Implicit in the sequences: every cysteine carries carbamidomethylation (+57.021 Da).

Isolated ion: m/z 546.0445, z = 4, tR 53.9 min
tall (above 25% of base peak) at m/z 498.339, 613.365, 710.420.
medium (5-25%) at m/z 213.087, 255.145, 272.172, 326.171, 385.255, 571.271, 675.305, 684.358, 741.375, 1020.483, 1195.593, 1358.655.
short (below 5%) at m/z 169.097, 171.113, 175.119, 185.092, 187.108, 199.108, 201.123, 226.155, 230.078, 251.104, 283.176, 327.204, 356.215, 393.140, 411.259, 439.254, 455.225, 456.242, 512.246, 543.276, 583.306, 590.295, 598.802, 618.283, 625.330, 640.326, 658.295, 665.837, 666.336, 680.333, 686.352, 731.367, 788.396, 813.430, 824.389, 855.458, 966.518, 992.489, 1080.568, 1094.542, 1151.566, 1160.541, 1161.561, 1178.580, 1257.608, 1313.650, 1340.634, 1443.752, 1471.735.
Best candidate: TPKEDLGPKNDYIPDLIPR
How sure: 0.99
Mods: none
Elemental formula: C98H157N25O31
Mass error: +0.5 ppm
Matched intensity: 86%
Organism: Sordaria macrospora
Ion assignments: a2 = 171.113; y1 = 175.119; int PD-CO = 185.092; b2 = 199.108; int PD = 213.087; int PK = 226.155; int ND = 230.078; y2-NH3 = 255.145; y2 = 272.172; int GPK = 283.176; int IPD = 326.171; b3 = 327.204; y3 = 385.255; int NDY = 393.140; int IPDL = 439.254; int PKND = 455.225; b4 = 456.242; y4 = 498.339; a5 = 543.276; b5 = 571.271; int PKEDL = 583.306; y5 = 613.365; int PKNDY = 618.283; int PKEDLG = 640.326; b6-H2O = 666.336; b6 = 684.358; y6 = 710.420; int PKNDYI = 731.367; b7 = 741.375; b9 = 966.518; b10 = 1080.568; b11-NH3 = 1178.580; b11 = 1195.593; b12-H2O = 1340.634; b12 = 1358.655; a13 = 1443.752; b13 = 1471.735

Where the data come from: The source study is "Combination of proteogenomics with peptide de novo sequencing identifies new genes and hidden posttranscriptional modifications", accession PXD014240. Sample from Sordaria macrospora. Sample conditions: strain: R19027 (wild type); genotype: wild type; genome: PRJNA391581; material: mycelium; time: 7 days; medium: BMM liquid medium; method: trypsin digestion, pH 8. Proteolysis: trypsin.